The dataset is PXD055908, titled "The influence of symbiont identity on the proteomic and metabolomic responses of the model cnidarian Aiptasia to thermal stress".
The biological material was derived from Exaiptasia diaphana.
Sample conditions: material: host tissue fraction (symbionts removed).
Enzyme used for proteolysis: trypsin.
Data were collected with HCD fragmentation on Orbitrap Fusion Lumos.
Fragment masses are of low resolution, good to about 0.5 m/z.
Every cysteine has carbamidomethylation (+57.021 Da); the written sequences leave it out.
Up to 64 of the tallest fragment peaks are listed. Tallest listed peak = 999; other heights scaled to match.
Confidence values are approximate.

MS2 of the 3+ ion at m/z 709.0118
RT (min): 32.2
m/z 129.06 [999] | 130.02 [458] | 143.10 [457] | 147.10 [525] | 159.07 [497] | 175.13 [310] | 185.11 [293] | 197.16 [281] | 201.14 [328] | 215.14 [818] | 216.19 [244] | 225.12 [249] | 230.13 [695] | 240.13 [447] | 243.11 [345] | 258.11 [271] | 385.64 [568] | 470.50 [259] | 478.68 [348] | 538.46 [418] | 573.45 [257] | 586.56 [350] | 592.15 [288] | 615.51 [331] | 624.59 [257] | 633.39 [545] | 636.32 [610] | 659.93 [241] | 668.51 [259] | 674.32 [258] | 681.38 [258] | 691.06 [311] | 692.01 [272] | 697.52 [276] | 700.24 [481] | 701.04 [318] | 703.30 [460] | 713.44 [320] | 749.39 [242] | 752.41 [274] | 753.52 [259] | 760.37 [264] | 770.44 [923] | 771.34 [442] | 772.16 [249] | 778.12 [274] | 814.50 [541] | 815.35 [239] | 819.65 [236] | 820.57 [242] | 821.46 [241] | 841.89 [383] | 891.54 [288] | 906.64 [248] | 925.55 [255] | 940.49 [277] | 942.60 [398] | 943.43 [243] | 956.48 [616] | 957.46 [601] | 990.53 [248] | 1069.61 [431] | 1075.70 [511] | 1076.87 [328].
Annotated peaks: 147.10 y(1), 633.39 y(5), 770.44 y(6), 956.48 y(7), 1069.61 y(8), 592.15 y(9)(2+), 713.44 y(11)(2+), 778.12 y(12)(2+), 841.89 y(13)(2+), 906.64 y(14)(2+), 243.11 b(2), 925.55 b(15)(2+), 752.41 y(6)-H2O, 225.12 b(2)-H2O, 215.14 a(2), 703.30 parent-H2O(3+), 159.07 W immonium, 771.34 y(6) isotope
First choice: ELAEKEDQILWHENNEK
Probability: 0.99
Error: +0.6 ppm | Bond coverage: 12 of 16 | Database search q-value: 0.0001 | Protein: Uncharacterized protein (A0A913WWE5) | Protein positions: 1856-1872 | Neutral mass: 2124.014 Da